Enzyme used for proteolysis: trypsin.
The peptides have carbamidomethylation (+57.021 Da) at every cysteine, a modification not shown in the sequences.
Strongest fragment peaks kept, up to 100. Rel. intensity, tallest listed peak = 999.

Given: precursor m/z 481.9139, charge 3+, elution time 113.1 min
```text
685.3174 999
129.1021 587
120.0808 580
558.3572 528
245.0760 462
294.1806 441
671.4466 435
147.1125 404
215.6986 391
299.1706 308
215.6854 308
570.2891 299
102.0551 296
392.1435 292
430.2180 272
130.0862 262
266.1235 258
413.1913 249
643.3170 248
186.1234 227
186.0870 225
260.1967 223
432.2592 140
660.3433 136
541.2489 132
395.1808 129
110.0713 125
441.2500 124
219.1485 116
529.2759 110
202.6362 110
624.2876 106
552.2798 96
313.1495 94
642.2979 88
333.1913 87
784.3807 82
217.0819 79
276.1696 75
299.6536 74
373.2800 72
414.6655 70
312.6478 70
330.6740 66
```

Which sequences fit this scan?
GKFVNNVDEFFK
How sure: very high, 99%

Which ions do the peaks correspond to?
102.0551 [immonium E], 120.0808 [immonium F], 129.1021 [y1-18], 130.0862 [y1-17], 147.1125 [y1], 186.1234 [b2], 217.0819 [int DE-28], 245.0760 [int DE], 276.1696 [y2-18], 294.1806 [y2], 330.6740 [b6(2+)], 333.1913 [b3], 392.1435 [int DEF], 432.2592 [b4], 441.2500 [y3], 529.2759 [b5-17], 552.2798 [y4-18], 570.2891 [y4], 643.3170 [b6-17], 660.3433 [b6], 685.3174 [y5], 784.3807 [y6]

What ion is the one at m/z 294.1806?
m/z 294.1806 is labelled y2, which refers to the last 2 residues (FK), charge 1+.

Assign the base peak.
m/z 685.3174: y5, the last 5 residues (DEFFK), charge 1+.

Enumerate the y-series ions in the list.
y1, y2, y3, y4, y5 and y6.